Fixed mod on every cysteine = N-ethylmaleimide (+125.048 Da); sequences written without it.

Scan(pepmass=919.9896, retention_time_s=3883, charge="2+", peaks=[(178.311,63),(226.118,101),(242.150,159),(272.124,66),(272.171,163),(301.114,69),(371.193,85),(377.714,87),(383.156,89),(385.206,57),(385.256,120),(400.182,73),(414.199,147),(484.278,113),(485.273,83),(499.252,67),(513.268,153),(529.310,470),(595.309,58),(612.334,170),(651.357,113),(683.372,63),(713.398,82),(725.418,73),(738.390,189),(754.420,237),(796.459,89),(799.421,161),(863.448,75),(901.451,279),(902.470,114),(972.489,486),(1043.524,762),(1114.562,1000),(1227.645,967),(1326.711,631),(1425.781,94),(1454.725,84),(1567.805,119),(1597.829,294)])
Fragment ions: b2 = 242.150, internal GDV = 272.124, y2 = 272.171, internal QGD = 301.114, internal GDVV = 371.193, y3 = 385.256, internal QGDV = 400.182, b4 = 414.199, a5 = 485.273, b5 = 513.268, b6-NH3 = 595.309, b6 = 612.334, y5 = 651.357, y13^2+ = 713.398, b7 = 725.418, y6 = 738.390, b8 = 796.459, y15^2+ = 799.421, y16^2+ = 863.448, y7 = 901.451, y8 = 972.489, y9 = 1043.524, y10 = 1114.562, y11 = 1227.645, y12 = 1326.711, y13 = 1425.781, b14 = 1454.725, b15 = 1567.805, y15 = 1597.829
Best candidate: LQGDVVLAAAYSHELPR, probability 99%
PTMs: none; Theoretical neutral mass: 1837.9686 Da; Backbone bonds with an ion: 13 of 16; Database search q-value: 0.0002; Stretches of unproven order: G3-D4, H13-E14, P16-R17

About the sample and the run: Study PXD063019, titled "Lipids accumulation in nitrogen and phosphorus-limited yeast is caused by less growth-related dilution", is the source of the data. The study covers Yarrowia lipolytica and Rhodotorula toruloides. Sample details: strain: IFO0880; material: cells; method: label-free data-dependent acquisition, Orbitrap Fusion Lumos. Protease for the digest: trypsin. Fragmentation method: HCD.